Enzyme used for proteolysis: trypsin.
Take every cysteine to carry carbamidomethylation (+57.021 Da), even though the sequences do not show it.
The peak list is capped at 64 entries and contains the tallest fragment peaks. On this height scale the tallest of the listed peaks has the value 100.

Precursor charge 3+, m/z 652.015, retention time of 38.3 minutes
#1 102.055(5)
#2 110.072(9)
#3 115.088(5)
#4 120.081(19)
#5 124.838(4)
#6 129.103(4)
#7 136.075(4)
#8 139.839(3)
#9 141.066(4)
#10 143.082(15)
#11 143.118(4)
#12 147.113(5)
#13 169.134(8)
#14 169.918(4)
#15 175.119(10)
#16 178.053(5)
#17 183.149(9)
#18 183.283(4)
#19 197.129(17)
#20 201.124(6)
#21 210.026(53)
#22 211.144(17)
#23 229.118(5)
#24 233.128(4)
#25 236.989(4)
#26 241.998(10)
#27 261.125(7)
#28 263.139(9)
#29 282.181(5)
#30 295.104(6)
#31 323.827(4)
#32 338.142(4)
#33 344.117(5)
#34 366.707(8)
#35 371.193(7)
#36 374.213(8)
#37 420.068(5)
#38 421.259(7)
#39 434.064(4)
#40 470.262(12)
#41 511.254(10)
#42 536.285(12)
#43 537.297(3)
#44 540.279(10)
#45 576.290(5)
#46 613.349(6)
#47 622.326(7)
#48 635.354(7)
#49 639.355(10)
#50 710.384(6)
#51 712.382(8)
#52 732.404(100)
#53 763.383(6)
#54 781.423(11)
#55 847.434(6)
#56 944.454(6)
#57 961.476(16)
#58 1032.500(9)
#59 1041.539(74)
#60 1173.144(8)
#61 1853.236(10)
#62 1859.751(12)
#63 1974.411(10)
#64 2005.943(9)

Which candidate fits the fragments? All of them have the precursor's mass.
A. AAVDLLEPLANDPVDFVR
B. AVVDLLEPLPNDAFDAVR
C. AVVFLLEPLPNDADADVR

A, i.e. AAVDLLEPLANDPVDFVR. Matched b and y fragment ions: 11 for A, 1 for B and 1 for C.

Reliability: near certain
Matched peaks:
m/z 175.119: y1
m/z 421.259: y3
m/z 536.285: y4
m/z 635.354: y5
m/z 732.404: y6
m/z 366.707: y6^2
m/z 847.434: y7
m/z 961.476: y8
m/z 143.082: b2
m/z 470.262: b5
m/z 712.382: b7
m/z 944.454: y8-17
m/z 115.088: a2
m/z 282.181: internal-PLA
m/z 511.254: internal-PLAND
m/z 102.055: immonium E
m/z 120.081: immonium F